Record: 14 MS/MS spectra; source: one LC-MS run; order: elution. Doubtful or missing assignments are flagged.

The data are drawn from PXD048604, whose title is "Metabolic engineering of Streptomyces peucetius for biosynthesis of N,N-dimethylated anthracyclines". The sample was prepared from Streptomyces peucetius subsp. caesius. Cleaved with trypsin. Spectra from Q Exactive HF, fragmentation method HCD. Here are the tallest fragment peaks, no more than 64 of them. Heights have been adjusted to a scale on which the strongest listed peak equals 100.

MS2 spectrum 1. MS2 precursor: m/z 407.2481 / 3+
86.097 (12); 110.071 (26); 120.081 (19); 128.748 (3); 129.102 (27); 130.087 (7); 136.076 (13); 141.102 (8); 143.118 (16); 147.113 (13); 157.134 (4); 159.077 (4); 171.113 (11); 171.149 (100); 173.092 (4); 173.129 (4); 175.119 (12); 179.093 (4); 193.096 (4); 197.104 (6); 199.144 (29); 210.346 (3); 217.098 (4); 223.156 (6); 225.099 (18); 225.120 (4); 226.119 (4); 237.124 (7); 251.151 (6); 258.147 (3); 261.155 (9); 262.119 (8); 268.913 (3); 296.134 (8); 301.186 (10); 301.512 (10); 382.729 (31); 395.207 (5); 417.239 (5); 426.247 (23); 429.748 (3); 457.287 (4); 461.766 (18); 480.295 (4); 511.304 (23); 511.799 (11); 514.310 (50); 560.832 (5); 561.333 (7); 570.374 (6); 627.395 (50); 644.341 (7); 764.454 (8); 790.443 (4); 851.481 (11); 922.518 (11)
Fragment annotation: none
Peptide: no reliable match
Precursor neutral mass: 1218.722 Da

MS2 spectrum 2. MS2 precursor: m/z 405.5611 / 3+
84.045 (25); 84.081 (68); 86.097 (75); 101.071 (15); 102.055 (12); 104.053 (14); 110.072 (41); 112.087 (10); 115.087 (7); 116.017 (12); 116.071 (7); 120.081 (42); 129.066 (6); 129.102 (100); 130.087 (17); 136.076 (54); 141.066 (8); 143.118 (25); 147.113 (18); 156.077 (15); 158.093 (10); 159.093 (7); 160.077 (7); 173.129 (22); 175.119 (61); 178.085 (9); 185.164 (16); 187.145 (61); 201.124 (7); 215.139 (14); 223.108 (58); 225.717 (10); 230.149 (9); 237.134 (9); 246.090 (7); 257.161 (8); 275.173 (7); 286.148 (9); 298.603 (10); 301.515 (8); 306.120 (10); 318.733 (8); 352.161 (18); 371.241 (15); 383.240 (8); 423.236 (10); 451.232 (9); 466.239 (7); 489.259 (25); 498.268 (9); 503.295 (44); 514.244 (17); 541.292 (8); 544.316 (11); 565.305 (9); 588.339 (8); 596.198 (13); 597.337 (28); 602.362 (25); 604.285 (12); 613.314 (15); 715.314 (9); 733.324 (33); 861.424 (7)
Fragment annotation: y1 +R at 175.12, y4 +TQV at 503.30, y5 +V at 602.36, b3 +KAG at 257.16, b5 +PC(cam) at 514.24, b6 +V at 613.31, y1-NH3 at 158.09, Q-NH3 immonium at 84.05, K-NH3 immonium at 84.08, Q immonium at 101.07, R-NH3 immonium at 112.09
Peptide: KAGPC(cam)VVTQVR
Est. probability: 85%
Backbone bonds with an ion: 5 of 10
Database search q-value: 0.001
Precursor neutral mass: 1213.661 Da

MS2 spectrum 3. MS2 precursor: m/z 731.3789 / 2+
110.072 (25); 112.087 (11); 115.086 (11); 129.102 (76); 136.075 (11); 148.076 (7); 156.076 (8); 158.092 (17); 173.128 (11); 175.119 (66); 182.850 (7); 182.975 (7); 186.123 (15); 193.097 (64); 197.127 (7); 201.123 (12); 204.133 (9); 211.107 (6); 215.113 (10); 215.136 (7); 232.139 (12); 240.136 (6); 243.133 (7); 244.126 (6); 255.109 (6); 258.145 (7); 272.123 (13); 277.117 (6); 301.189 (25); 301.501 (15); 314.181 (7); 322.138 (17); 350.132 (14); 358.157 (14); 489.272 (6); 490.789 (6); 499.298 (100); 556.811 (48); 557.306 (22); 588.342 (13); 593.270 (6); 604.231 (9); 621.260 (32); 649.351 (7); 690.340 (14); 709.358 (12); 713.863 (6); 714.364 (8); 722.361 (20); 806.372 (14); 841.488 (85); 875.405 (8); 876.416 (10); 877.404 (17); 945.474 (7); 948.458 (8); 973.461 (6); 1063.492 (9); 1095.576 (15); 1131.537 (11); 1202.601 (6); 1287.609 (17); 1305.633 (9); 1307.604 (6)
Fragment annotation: y1 +R at 175.12, y2 +G at 232.14, y5 +GTV at 489.27, y6 +V at 588.34, y9 +PGV at 841.49, y10++ +R at 499.30, y11++ +D at 556.81, b2 +(cam)-YE at 350.13, b4 +DR at 621.26, b8 at 973.46, b10 +GT at 1131.54, b12 +VG at 1287.61, y1-NH3 at 158.09, y2-NH3 at 215.11, y3-NH3 at 314.18, y10-NH3++ at 490.79, y11-NH3 at 1095.58, b4-NH3 at 604.23, a1 at 193.10, a2 at 322.14, a8 at 945.47, p-H2O++ at 722.36, internal TV-CO at 173.13, internal TV at 201.12, internal VGT at 258.15, R-NH3 immonium at 112.09, Y immonium at 136.08
Peptide: (cam)-YEDRPGVVGTVGR
Est. probability: 45%
Also possible: YE(cam)DRPGVVGTVGR, 25%
These differ only in where the modification sits.
Precursor neutral mass: 1460.743 Da

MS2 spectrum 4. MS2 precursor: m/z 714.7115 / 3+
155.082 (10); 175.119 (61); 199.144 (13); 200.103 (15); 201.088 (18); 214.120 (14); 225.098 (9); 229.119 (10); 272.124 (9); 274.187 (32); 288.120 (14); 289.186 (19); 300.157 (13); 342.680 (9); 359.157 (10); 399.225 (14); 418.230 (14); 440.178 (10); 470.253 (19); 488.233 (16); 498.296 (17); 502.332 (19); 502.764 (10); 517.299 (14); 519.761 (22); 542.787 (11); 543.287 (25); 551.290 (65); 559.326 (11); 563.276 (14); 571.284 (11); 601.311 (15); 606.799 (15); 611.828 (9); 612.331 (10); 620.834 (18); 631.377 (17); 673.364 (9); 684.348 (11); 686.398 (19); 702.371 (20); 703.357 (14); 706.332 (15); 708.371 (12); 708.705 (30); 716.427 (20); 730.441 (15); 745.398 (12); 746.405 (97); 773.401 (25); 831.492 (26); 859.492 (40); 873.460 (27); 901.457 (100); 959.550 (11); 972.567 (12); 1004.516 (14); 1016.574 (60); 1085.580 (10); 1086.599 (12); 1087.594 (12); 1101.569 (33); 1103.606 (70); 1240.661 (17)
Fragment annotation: y1 +R at 175.12, y4 +TII at 502.33, y5 +E at 631.38, y6 +V at 730.44, y7 +T at 831.49, y8 +Q at 959.55, y9 +G at 1016.57, y10 +S at 1103.61, y11 +H at 1240.66, y11++ at 620.83, b4 at 488.23, b5 +I at 601.31, b7 +TA at 773.40, b8 +Q at 901.46, b9++ +H at 519.76, b10++ +S at 563.28, b13++ +GQT at 706.33, y11-H2O++ at 611.83, b6-H2O at 684.35, b6-H2O++ at 342.68, a7 at 745.40, a8 at 873.46, p-H2O+++ at 708.37, p-NH3+++ at 708.71, internal AQ at 200.10, internal AE at 201.09, internal HS at 225.10, internal VE at 229.12, y11-H2O++ isotope at 612.33, a7 isotope at 746.41
Peptide: RMAEITAQHSGQTVETIIR isolated at M+1
Est. probability: 99%
Backbone bonds with an ion: 12 of 18
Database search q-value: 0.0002
Precursor neutral mass: 2141.113 Da (M+1 peak)

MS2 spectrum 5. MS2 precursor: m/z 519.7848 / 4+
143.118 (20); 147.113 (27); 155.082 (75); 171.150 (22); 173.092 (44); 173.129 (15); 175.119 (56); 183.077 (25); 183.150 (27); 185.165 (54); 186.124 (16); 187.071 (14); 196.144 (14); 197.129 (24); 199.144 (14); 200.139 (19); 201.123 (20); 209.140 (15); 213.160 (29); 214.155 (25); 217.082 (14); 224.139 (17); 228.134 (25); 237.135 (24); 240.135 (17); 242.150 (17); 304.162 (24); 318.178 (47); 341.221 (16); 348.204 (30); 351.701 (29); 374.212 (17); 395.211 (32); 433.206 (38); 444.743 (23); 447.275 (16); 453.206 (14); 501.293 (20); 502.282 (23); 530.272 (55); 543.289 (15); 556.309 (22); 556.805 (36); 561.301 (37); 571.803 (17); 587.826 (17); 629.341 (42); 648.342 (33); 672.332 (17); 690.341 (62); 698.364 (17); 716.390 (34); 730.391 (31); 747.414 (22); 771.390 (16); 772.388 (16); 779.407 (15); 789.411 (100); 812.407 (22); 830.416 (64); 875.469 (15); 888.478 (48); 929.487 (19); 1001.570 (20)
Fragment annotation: y1 +K at 147.11, y3 +GN at 318.18, y4 +D at 433.21, y5 +K at 561.30, y6 +E at 690.34, y7 +V at 789.41, y7++ at 395.21, y8 +V at 888.48, y8++ at 444.74, y9 +L at 1001.57, y5-H2O at 543.29, y6-H2O at 672.33, y7-NH3 at 772.39, y10-H2O++ at 556.31, y10-NH3++ at 556.81, b2-H2O at 183.08, b5-H2O at 530.27, b6-H2O at 629.34, b8-H2O at 830.42, b9-H2O at 929.49, a2 at 173.09, internal VV-CO at 171.15, internal LV-CO at 185.17, internal VV at 199.14, internal VQ-CO at 200.14, internal HV-CO at 209.14, internal LV at 213.16, internal QL-CO at 214.16, internal VQ at 228.13, internal HV at 237.14, internal QL at 242.15, internal VQL at 341.22, internal PIH at 348.20, internal PIHV at 447.28
Peptide: EAPIHVSNVQLVVEKDGNK
Est. probability: 90%
Backbone bonds with an ion: 8 of 18
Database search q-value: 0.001
Precursor neutral mass: 2075.110 Da

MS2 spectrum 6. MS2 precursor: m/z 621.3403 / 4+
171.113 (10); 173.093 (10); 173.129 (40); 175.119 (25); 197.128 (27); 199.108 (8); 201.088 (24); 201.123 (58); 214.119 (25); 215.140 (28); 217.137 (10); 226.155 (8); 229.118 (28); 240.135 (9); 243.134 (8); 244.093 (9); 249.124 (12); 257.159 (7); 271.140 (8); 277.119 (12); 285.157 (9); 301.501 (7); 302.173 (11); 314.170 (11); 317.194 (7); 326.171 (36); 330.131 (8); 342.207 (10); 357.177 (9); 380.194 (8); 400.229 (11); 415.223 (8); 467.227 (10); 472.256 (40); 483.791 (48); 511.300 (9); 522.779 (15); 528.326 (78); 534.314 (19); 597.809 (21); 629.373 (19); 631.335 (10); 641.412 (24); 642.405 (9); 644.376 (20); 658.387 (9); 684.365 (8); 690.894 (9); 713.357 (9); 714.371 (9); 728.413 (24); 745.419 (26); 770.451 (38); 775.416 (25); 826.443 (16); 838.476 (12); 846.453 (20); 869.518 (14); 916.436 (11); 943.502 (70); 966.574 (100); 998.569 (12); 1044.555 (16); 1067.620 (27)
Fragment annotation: y4 at 528.33, y5 +I at 641.41, y6 +E at 770.45, y7 +V at 869.52, y8 +P at 966.57, y8++ at 483.79, y9 +T at 1067.62, y9++ at 534.31, y12++ +AEI at 690.89, b3 +AAA at 214.12, b4 +A at 285.16, b8 at 713.36, b9 +L at 826.44, y4-NH3 at 511.30, a4 at 257.16, internal AAQ at 271.14, internal AEI at 314.17, internal PVE at 326.17, internal EAE at 330.13
Peptide: AAAAQKN(deam)GLFEAEITPVEIPQRK
Est. probability: 95%
Backbone bonds with an ion: 11 of 22
Precursor neutral mass: 2481.332 Da

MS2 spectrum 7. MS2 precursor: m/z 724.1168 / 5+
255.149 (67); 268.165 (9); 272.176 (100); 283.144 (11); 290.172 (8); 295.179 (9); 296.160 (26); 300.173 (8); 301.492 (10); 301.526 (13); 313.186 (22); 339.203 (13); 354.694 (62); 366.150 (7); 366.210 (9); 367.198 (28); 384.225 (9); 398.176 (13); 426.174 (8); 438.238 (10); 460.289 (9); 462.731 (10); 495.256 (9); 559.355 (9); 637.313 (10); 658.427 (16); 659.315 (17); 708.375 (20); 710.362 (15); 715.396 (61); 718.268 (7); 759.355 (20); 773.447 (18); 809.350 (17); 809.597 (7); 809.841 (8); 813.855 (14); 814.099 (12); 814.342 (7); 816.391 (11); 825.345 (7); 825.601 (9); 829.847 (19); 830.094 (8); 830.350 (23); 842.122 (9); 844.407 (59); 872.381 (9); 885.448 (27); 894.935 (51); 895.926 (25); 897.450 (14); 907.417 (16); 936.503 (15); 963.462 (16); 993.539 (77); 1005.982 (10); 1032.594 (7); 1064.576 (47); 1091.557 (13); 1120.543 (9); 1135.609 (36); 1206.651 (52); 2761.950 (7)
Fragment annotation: y4++ at 290.17, y5 +E at 708.38, y5++ at 354.69, y7++ +TD at 462.73, y10++ +MYV at 659.32, y12++ +AE at 759.36, y14++ +GL at 844.41, y15++ +T at 894.94, y16++ +H at 963.46, b2 +WI at 300.17, y7-NH3 at 907.42, a2 at 272.18, internal SSNH at 426.17
Peptide: WISSNHYDC(cam)SYEM(ox)HTGLAEMYVTDERFTR isolated at M+2
Est. probability: 85%
Backbone bonds with an ion: 9 of 28
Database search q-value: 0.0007
Precursor neutral mass: 3615.548 Da (M+2 peak)

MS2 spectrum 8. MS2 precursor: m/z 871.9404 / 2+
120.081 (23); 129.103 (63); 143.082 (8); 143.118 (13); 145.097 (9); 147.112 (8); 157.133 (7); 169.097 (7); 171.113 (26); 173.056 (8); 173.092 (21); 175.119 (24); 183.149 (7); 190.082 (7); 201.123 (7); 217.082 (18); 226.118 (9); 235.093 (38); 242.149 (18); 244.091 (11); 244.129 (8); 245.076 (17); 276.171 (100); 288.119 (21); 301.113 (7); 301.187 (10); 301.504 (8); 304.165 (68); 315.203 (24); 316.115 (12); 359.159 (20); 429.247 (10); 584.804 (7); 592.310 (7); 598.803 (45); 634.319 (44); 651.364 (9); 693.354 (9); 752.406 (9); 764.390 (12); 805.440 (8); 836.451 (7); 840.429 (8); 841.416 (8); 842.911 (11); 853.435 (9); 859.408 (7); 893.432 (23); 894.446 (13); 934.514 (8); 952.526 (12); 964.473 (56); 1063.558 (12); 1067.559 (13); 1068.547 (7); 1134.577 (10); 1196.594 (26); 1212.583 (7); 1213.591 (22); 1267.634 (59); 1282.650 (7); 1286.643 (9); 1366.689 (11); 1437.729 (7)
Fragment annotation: y2 +TD at 235.09, b2 +(cam)-VF at 304.17, b5 +PIH at 651.36, b6 +T at 752.41, b8 +TV at 952.53, b9 +D at 1067.56, b10 +E at 1196.59, b10++ at 598.80, b11 +A at 1267.63, b11++ at 634.32, b12 +V at 1366.69, b13 +A at 1437.73, y2-H2O at 217.08, y3-H2O at 288.12, y4-H2O at 359.16, b8-H2O at 934.51, a1 at 129.10, a2 at 276.17, internal AA at 143.08, internal AV-CO at 143.12, internal AT-CO at 145.10, internal AV at 171.11, internal AT at 173.09, internal TV at 201.12, internal AAT-H2O at 226.12, internal AVA at 242.15, internal AAT at 244.13, internal DE at 245.08, internal DEA at 316.12, F immonium at 120.08
Peptide: (cam)-VFPIHTTVDEAVAATD
Est. probability: 65%
Precursor neutral mass: 1741.866 Da

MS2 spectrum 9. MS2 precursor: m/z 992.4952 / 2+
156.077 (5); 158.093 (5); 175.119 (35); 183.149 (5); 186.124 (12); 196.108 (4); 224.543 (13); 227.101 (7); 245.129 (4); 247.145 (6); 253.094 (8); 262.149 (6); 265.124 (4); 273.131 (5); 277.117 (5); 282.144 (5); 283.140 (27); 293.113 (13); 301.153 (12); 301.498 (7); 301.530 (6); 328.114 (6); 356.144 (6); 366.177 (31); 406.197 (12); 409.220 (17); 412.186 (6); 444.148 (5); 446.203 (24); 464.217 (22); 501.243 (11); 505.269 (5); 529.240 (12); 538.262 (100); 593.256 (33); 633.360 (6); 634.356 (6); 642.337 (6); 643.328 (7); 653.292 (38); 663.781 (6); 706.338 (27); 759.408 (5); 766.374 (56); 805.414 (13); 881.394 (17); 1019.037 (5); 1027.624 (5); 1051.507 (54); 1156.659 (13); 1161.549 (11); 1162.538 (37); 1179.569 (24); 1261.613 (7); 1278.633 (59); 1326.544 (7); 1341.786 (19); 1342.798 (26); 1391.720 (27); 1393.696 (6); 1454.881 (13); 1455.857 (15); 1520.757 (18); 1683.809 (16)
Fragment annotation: y1 +R at 175.12, y2 +S at 262.15, y3 +F at 409.22, y4 +E at 538.26, y5 +N(deam) at 653.29, y6 +I at 766.37, y7 +D at 881.39, y9 +GL at 1051.51, y10 +Q at 1179.57, y11 +V at 1278.63, y12 +I at 1391.72, y13 +E at 1520.76, y14 +Y at 1683.81, b3 +DGK at 301.15, b4 +Y at 464.22, b5 +E at 593.26, b6 +I at 706.34, b7 +V at 805.41, y1-NH3 at 158.09, y2-NH3 at 245.13, y10-H2O at 1161.55, y10-NH3 at 1162.54, y11-NH3 at 1261.61, b3-H2O at 283.14, b4-H2O at 446.20, internal GK at 186.12, internal EF at 277.12, internal YE at 293.11, internal YEI at 406.20, internal YEIV at 505.27
Peptide: DGKYEIVQGLDIN(deam)EFSR
Est. probability: 90%
Backbone bonds with an ion: 13 of 16
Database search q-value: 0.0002
Precursor neutral mass: 1982.976 Da

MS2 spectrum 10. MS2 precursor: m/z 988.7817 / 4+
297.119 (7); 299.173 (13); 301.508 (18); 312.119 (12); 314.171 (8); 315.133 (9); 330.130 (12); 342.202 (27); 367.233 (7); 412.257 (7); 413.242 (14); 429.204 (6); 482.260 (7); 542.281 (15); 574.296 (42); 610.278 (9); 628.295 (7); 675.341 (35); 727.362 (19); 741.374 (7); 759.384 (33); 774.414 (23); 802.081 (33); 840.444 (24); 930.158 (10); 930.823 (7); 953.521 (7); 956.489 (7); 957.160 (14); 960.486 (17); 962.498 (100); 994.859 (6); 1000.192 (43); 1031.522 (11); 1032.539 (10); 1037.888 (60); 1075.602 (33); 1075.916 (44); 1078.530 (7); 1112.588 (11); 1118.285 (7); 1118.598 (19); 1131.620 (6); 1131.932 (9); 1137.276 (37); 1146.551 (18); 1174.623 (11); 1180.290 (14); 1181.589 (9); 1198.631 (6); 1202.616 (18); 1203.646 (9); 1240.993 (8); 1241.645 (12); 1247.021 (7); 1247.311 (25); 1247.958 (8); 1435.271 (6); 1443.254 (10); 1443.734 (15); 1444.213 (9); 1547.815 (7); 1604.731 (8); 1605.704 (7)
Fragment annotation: y9++ at 482.26, y10 +D at 1078.53, y14++ at 759.38, y21++ at 1202.62, y21+++ at 802.08, y25+++ at 930.16, y26++ +P at 1443.25, y26+++ at 962.50, y27+++ +L at 1000.19, y28+++ +L at 1037.89, y31+++ +GQI at 1137.28, y32+++ +E at 1180.29, b3 +VIE at 342.20, b4 +A at 413.24, b5 +E at 542.28, b7 +GQ at 727.36, b8 +I at 840.44, b9 +L at 953.52, y28-NH3++ at 1547.82, b12-NH3 at 1203.65, internal GQI at 299.17, internal EAE-H2O at 312.12, internal IEA at 314.17, internal EAE at 330.13, internal PGLV at 367.23, internal GQIL at 412.26
Peptide: VIEAEGQILLPGLVDLHTHLREPGREDSETVLTGTR isolated at M+1
Est. probability: 90%
Backbone bonds with an ion: 12 of 35
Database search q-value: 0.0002
Precursor neutral mass: 3951.098 Da (M+1 peak)

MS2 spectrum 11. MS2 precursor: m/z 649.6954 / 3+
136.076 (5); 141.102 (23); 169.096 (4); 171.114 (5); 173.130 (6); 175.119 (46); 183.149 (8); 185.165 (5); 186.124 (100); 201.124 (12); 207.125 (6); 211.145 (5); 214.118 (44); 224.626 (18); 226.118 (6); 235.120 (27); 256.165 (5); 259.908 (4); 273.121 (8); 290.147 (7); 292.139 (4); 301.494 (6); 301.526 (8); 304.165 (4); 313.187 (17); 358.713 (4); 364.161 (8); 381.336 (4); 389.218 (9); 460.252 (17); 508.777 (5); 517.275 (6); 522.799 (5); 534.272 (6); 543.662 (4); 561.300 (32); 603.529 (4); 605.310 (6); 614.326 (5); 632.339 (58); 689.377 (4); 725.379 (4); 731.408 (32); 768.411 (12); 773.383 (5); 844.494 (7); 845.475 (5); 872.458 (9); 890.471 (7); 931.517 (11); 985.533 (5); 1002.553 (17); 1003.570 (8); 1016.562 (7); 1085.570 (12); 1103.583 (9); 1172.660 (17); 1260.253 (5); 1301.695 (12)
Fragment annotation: y1 +R at 175.12, y2 +D at 290.15, y3 +V at 389.22, y4 +A at 460.25, y5 +T at 561.30, y6 +A at 632.34, y7 +V at 731.41, y8 +L at 844.49, y9 +S at 931.52, y10 +A at 1002.55, y12 +GI at 1172.66, y13 +E at 1301.70, y15++ +PH at 768.41, b2 +(cam)-GV at 214.12, b3 +V at 313.19, b10 at 1016.56, b10++ at 508.78, b11 +S at 1103.58, y2-NH3 at 273.12, y6-H2O at 614.33, y10-NH3 at 985.53, b11-H2O at 1085.57, a2 at 186.12, internal GI at 171.11, internal SL-CO at 173.13, internal SL at 201.12, internal PH-CO at 207.13, internal PH at 235.12, internal PHE at 364.16
Peptide: (cam)-GVVVPHEGIASLVATAVDR
Est. probability: 70%
Precursor neutral mass: 1946.064 Da

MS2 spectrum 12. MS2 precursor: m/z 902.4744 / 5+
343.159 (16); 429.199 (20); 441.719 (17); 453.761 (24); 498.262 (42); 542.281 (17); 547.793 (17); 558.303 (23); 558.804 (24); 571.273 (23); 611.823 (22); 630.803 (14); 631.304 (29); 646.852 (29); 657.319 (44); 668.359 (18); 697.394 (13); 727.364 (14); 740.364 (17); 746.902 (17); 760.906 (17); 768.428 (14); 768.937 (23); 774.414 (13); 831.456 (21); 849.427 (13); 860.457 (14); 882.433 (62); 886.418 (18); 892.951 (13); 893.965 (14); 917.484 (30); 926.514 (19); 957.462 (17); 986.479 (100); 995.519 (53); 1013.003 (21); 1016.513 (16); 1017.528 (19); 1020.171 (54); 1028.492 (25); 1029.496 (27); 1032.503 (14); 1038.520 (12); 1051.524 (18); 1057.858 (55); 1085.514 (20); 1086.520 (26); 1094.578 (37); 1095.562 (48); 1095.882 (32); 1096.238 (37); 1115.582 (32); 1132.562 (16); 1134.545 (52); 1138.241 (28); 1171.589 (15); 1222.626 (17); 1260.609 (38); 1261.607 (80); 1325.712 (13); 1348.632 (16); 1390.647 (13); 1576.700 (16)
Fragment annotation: y7++ at 453.76, y11++ at 646.85, y13++ +ID at 760.91, y17++ at 1013.00, y25+++ at 986.48, y26+++ +T at 1020.17, y27+++ +L at 1057.86, y28+++ +L at 1095.56, y29+++ +Q at 1138.24, b6 at 657.32, b8 +PQ at 882.43, b8++ at 441.72, b9 +L at 995.52, b9++ at 498.26, b10 +V at 1094.58, b10++ at 547.79, b11 +Q at 1222.63, b11++ at 611.82, b12++ +L at 668.36, b23+++ at 860.46, internal ADEL at 429.20
Peptide: KPQSSEPQLVQLLTPEGERVQHPEYDIDLSADELRGLYR isolated at M+2
Est. probability: 85%
Backbone bonds with an ion: 13 of 38
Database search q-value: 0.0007
Precursor neutral mass: 4507.336 Da (M+2 peak)

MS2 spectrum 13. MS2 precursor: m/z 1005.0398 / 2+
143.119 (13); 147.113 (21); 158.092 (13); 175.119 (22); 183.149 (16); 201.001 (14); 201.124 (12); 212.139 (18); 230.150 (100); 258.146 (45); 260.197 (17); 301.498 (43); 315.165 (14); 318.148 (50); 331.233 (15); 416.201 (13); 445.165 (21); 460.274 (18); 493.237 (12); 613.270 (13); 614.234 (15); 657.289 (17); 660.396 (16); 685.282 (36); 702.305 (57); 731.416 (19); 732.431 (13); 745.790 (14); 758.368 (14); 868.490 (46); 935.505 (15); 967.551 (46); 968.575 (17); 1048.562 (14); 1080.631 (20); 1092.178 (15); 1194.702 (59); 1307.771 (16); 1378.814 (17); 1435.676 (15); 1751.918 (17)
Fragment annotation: y1 +K at 147.11, y2 +L at 260.20, y3 +A at 331.23, y4 +E at 460.27, y6 +TV at 660.40, y7 +A at 731.42, y8 +H at 868.49, y9 +V at 967.55, y10 +I at 1080.63, y11 +N at 1194.70, y12 +I at 1307.77, y13 +A at 1378.81, y17 at 1751.92, b2 +(cam)-SL at 258.15, b3 +G at 315.17, b7 at 702.31, b6-H2O at 613.27, b6-NH3 at 614.23, b7-NH3 at 685.28, a2 at 230.15, internal TV at 201.12
Peptide: (cam)-SLGSDNAINIVHATVEALK
Est. probability: 50%
Precursor neutral mass: 2008.065 Da

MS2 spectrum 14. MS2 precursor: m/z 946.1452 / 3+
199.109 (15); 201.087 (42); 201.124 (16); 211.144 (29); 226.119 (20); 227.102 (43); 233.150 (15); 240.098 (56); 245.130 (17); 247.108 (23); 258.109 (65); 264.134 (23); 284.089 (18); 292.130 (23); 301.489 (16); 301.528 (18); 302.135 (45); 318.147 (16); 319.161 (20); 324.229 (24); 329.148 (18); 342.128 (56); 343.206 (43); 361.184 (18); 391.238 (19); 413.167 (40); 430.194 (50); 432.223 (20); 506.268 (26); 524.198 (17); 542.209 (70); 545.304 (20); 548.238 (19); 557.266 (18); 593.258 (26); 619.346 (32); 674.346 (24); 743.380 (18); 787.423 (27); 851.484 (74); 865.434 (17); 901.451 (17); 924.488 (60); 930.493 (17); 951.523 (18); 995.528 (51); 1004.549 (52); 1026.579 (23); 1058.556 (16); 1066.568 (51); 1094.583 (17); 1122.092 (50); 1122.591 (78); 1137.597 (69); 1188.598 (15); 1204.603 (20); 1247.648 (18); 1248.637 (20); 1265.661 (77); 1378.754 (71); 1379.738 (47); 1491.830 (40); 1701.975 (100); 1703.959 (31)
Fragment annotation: y3 +GER at 361.18, y4 +A at 432.22, y5 +L at 545.30, y6 +E at 674.35, y7 +L at 787.42, y8 +H at 924.49, y9 +A at 995.53, y10 +A at 1066.57, y11 +A at 1137.60, y12 +Q at 1265.66, y13 +L at 1378.75, y14 +L at 1491.83, y16 +PL at 1701.98, y16++ at 851.48, y18++ +AE at 951.52, y21++ +PED at 1122.09, b3 +TAE at 302.14, b4 +Q at 430.19, b5 +Y at 593.26, y12-H2O at 1247.65, y12-NH3 at 1248.64, b4-NH3 at 413.17, internal PE-CO at 199.11, internal AE at 201.09, internal PL at 211.14, internal PE at 227.10, internal EQ-H2O at 240.10, internal EQ at 258.11, internal QY-CO at 264.13, internal QY at 292.13, internal PLL at 324.23, internal AEQ at 329.15, internal PED at 342.13, internal PEDAE at 542.21, y21++ isotope at 1122.59
Peptide: TAEQYPEDAEPLLLQAAAHLELAGER isolated at M+1
Est. probability: 99%
Backbone bonds with an ion: 17 of 25
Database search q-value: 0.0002
Precursor neutral mass: 2835.414 Da (M+1 peak)